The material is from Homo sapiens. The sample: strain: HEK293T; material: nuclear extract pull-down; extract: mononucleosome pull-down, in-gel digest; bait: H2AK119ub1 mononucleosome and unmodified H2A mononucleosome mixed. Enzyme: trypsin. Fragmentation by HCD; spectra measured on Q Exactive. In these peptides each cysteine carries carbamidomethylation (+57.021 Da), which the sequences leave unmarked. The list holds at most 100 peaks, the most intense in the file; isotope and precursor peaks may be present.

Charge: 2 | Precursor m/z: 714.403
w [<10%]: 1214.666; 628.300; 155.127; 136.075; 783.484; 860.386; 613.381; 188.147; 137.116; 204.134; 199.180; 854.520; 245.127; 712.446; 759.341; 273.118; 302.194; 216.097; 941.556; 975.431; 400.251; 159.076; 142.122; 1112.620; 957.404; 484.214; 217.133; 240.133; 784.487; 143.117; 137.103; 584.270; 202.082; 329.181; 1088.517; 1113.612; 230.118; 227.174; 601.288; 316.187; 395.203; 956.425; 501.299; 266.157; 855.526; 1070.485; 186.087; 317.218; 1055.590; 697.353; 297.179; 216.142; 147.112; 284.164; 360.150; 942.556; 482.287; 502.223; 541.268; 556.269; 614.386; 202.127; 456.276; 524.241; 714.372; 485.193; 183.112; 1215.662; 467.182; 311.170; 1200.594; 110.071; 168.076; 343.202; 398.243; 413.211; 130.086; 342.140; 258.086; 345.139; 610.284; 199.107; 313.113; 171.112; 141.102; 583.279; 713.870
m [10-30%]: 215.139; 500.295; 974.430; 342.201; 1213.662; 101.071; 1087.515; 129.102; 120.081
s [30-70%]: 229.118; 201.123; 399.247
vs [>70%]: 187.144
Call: TITGNSAAVITPFK[Label:13C(6)15N(2)]
Probability: 0.99
PTMs: a heavy SILAC label on K14; Elemental formula: C58[13C]6H106N14[15N]2O20; Explained intensity: 52%; Backbone bonds with an ion: 12 of 13; Source protein: Nucleolar and spindle-associated protein 1 (NUSAP1, Q9BXS6); Location: 328-341; Organism: Homo sapiens; Observed mass: 1426.791 Da; Residues whose order the peaks leave open: T1-I2
Assignments: 120.081 is imm(F) | 137.116 is y1-H2O | 143.117 is int AV-CO | 155.127 is y1 | 159.076 is int TG | 171.112 is int AV | 187.144 is a2 | 188.147 is a2 iso1 | 199.107 is int TP | 202.082 is int NS | 215.139 is b2 | 216.142 is b2 iso1 | 217.133 is int PF-CO | 245.127 is int PF | 273.118 is int TGN | 302.194 is y2 | 316.187 is b3 | 329.181 is int SAAV | 360.150 is int TGNS | 399.247 is y3 | 400.251 is y3 iso1 | 482.287 is y4-H2O | 500.295 is y4 | 501.299 is y4 iso1 | 556.269 is b6-H2O | 613.381 is y5 | 614.386 is y5 iso1 | 712.446 is y6 | 783.484 is y7 | 784.487 is y7 iso1 | 854.520 is y8 | 855.526 is y8 iso1 | 941.556 is y9 | 942.556 is y9 iso1 | 1055.590 is y10 | 1112.620 is y11 | 1213.662 is y12 | 1214.666 is y12 iso1 | 1215.662 is y12 iso2